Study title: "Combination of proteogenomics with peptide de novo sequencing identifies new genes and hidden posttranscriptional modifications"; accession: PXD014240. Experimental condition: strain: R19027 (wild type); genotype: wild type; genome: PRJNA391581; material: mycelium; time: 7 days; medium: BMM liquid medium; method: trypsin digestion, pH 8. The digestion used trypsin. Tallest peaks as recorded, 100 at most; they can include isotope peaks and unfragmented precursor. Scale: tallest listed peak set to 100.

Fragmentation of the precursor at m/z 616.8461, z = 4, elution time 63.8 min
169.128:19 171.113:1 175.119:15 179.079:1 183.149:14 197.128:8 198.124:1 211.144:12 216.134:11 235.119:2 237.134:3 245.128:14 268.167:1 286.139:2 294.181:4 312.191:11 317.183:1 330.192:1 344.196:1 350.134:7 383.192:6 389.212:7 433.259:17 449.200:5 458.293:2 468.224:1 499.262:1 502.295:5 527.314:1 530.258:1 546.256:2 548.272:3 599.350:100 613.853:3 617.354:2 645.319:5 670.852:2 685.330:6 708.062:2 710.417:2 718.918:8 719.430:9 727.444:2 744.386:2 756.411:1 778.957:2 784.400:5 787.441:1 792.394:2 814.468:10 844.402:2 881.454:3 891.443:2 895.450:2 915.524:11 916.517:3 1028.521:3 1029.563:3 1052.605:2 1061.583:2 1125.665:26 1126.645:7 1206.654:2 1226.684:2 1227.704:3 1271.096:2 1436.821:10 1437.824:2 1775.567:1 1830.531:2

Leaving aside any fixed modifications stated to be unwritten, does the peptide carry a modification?
None.

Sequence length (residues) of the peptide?
Length: 22 residues.

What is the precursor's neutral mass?
M = (m/z − 1.00728) × 4 = 2463.355 Da.

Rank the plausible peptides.
FPVGEYVVHPLTPLTSKPIVDR, probability 99%

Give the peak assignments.
175.119 -> y1 +R | 389.212 -> y3 +VD | 502.295 -> y4 +I | 599.350 -> y5 +P | 727.444 -> y6 +K | 814.468 -> y7 +S | 915.524 -> y8 +T | 1125.665 -> y10 +PL | 1226.684 -> y11 +T | 613.853 -> y11 2+ | 1436.821 -> y13 +PL | 718.918 -> y13 2+ | 787.441 -> y14 2+ +H | 245.128 -> b2 +FP | 344.196 -> b3 +V | 530.258 -> b5 +GE | 792.394 -> b7 +YV | 891.443 -> b8 +V | 1028.521 -> b9 +H | 710.417 -> y6-NH3 | 778.957 -> y14-NH3 2+ | 1029.563 -> b19-H2O 2+ | 183.149 -> PL-CO internal | 197.128 -> PV internal | 198.124 -> SK-H2O internal | 211.144 -> PL internal | 216.134 -> SK internal | 235.119 -> HP internal | 237.134 -> VH internal | 286.139 -> VGE internal | 294.181 -> PLT-H2O internal | 312.191 -> PLT internal | 317.183 -> TSK internal | 350.134 -> GEY internal | 383.192 -> PVGE internal | 449.200 -> VGEY internal | 499.262 -> YVVH internal | 527.314 -> PLTSK internal | 546.256 -> PVGEY internal | 645.319 -> PVGEYV internal | 1437.824 -> y13 M+1